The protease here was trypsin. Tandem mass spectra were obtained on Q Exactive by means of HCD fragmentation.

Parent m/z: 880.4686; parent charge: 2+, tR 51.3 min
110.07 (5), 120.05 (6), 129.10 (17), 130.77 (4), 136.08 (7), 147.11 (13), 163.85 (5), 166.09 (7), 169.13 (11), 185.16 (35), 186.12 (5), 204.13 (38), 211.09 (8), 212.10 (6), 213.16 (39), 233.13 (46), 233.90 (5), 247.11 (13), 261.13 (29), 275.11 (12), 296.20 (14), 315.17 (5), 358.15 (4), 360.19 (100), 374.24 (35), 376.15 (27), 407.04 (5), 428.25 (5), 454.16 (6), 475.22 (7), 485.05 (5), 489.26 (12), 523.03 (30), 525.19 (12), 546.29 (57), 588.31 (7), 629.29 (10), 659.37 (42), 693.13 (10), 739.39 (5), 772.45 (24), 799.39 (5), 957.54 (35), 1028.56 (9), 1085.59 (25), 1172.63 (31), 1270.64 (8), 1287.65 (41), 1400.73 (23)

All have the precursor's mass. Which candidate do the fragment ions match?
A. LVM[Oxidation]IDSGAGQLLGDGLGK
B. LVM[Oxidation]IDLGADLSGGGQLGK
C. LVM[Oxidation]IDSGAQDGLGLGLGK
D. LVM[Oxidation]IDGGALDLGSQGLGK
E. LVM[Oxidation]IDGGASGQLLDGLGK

Answer: A
Matched b and y ions: 16 for A, 8 for B, 12 for C, 9 for D and 10 for E.

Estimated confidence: 99%
Matched peaks:
y1-H2O	129.10
y1	147.11
a2	185.16
y2-H2O	186.12
y2	204.13
b2	213.16
int. M[Oxidation]I-CO	233.13
int. VM[Oxidation]	247.11
int. M[Oxidation]I	261.13
b3-CH4SO	296.20
b3	360.19
y4	374.24
int. M[Oxidation]ID	376.15
int. VM[Oxidation]ID	475.22
y5	489.26
y6	546.29
b5	588.31
y7	659.37
y8	772.45
y10	957.54
y11	1028.56
y12	1085.59
y13	1172.63
y14-NH3	1270.64
y14	1287.65
y15	1400.73